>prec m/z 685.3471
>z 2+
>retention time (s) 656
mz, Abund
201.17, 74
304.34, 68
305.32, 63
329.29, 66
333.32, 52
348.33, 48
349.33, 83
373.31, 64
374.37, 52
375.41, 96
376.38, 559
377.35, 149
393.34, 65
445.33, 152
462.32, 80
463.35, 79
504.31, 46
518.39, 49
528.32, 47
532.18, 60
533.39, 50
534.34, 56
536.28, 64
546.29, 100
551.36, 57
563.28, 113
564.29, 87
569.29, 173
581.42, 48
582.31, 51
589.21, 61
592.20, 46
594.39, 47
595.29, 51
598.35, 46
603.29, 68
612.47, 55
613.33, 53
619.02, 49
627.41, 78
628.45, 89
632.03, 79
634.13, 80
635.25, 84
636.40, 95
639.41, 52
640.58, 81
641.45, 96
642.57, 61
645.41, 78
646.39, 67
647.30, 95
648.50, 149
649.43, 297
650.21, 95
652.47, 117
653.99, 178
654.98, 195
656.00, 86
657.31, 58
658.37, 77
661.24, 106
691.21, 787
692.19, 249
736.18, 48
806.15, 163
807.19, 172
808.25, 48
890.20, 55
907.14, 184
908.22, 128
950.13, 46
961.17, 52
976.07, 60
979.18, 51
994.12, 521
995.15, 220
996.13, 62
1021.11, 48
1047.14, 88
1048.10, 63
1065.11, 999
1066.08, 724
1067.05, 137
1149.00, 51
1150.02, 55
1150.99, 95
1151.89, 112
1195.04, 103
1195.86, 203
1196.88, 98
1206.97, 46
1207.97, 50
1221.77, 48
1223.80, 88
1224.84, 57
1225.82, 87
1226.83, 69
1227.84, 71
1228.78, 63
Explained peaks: 563.28 -> y5, 634.13 -> y6, 691.21 -> y7, 806.15 -> y8, 907.14 -> y9, 994.12 -> y10, 376.38 -> b1, 736.18 -> b5, 807.19 -> b6, 979.18 -> b8, 661.24 -> b4-H2O, 536.28 -> a3, 377.35 -> b1 isotope, 692.19 -> y7 isotope, 808.25 -> b6 isotope, 995.15 -> y10 isotope
Ranking:
- [iTRAQ8plex]-ASTDGATATDR (confidence 99%)
Precursor neutral mass: 1368.680 Da; Residues whose order the peaks leave open: T7-A8, T9-R11

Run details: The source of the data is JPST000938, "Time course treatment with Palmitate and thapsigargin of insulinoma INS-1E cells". Sample species: Rattus rattus. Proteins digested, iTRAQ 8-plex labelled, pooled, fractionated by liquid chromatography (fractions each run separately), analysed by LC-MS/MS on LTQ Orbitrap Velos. Protease for the digest: trypsin. Run on LTQ Orbitrap Velos, fragmented with CID. Fragment m/z values are accurate only to about 0.5.